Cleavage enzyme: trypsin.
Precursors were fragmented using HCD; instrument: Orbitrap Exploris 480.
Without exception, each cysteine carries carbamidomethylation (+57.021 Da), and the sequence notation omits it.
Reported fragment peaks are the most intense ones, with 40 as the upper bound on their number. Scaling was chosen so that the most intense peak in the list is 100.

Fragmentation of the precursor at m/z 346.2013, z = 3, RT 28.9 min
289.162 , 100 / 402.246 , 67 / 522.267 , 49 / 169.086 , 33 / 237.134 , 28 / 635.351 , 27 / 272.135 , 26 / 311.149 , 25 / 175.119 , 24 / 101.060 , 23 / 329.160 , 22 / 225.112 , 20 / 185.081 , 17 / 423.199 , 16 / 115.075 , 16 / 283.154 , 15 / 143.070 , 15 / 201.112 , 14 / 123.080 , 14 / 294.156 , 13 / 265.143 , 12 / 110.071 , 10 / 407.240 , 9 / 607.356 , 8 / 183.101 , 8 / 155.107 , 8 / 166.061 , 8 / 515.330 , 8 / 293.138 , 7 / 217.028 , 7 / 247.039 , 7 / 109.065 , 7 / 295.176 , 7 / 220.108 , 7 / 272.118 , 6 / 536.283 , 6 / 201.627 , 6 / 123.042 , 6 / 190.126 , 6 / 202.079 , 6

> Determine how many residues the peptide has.
9 residues long.

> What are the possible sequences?
1) VHGIDLINR (0.99)

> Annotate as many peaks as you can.
immonium H 110.071
y1+ 175.119
y3++ 201.627
b2+ 237.134
y2-NH3+ 272.135
y2+ 289.162
b3+ 294.156
y3+ 402.246
b4+ 407.240
int. HGID 423.199
y4+ 515.330
b5+ 522.267
a6+ 607.356
b6+ 635.351